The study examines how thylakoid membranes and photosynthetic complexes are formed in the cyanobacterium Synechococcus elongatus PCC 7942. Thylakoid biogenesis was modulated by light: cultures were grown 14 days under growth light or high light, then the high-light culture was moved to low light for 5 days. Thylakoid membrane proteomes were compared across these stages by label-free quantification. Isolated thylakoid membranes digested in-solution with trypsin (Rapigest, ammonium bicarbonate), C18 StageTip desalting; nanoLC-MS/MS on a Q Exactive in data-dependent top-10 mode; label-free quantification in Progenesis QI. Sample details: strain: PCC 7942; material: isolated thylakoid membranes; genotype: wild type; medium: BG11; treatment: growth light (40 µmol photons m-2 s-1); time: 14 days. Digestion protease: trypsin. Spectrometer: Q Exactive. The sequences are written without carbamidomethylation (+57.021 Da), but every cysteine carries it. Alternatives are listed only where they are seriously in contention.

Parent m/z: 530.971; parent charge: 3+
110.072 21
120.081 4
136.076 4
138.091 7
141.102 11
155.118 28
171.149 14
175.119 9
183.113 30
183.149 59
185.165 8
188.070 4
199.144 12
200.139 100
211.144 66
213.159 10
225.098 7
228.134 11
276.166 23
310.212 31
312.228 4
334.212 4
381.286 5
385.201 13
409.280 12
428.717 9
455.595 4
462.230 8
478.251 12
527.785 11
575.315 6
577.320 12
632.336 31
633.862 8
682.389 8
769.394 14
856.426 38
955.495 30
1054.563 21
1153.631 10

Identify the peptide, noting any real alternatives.
NLPLVVVSHGLGETR (almost certain)

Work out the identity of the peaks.
110.07 immonium H | 171.15 int VV-CO | 175.12 y1 | 183.15 int LP-CO | 185.17 int LV-CO | 199.14 int VV | 200.14 a2 | 211.14 int LP | 213.16 int LV | 225.10 int SH | 228.13 b2 | 276.17 y2 | 310.21 int PLV | 312.23 int LVV | 385.20 y7^2+ | 409.28 int PLVV | 428.72 y8^2+ | 462.23 y4 | 478.25 y9^2+ | 527.79 y10^2+ | 575.32 y5 | 577.32 y11^2+ | 632.34 y6 | 633.86 y12^2+ | 682.39 y13^2+ | 769.39 y7 | 856.43 y8 | 955.50 y9 | 1054.56 y10 | 1153.63 y11

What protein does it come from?
DUF1400 domain-containing protein (Synpcc7942_0391, Q31R96), residues 235 to 249.

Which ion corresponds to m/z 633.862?
Peak at m/z 633.862, assigned y12^2+: the last 12 residues (LVVVSHGLGETR), charge 2+.

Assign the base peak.
The peak at m/z 200.139 is assigned to a2, which represents the first 2 residues (NL), charge 1+, minus CO.